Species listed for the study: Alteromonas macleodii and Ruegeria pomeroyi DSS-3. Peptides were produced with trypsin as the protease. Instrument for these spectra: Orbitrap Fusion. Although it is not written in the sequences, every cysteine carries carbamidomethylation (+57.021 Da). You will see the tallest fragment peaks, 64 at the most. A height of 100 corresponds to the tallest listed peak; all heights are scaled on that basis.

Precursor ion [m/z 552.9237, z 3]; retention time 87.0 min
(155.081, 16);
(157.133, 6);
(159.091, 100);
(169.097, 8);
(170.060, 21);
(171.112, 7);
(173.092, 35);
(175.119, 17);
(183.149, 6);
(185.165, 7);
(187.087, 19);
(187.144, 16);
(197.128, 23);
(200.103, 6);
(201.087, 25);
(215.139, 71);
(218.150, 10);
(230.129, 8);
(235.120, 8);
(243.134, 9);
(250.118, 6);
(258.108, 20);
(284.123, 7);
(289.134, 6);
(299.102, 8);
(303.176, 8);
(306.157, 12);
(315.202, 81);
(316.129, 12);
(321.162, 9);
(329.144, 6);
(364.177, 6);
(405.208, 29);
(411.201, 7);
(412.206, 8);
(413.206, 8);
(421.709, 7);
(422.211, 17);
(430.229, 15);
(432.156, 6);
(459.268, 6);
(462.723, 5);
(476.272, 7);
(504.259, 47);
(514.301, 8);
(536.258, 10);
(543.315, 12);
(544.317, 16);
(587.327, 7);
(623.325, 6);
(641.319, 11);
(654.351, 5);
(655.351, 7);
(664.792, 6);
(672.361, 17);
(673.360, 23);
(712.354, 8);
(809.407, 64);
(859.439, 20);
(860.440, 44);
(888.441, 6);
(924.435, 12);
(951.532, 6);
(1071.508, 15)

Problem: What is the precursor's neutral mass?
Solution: 1655.749 Da, i.e. (m/z − 1.00728) × 3.

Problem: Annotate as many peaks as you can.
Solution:
* 175.119 = y1 +R
* 504.259 = y4 +PMT
* 641.319 = y5 +H
* 321.162 = y5(2+)
* 712.354 = y6 +A
* 809.407 = y7 +P
* 405.208 = y7(2+)
* 924.435 = y8 +D
* 462.723 = y8(2+)
* 1071.508 = y9 +F
* 536.258 = y9(2+)
* 201.087 = b2 +AE
* 258.108 = b3 +G
* 329.144 = b4 +A
* 173.092 = a2
* 200.103 = internal GAA
* 284.123 = internal DPA
* 306.157 = internal PAH
* 159.091 = immonium W

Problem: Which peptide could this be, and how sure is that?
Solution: AEGAAWFDPAHPMTR
P(correct): 99%

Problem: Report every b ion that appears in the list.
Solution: b2, b3 and b4.

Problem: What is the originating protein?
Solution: Ribosomal RNA large subunit methyltransferase J (rlmJ, Q5LWC1, Ruegeria pomeroyi), residues 68 to 82.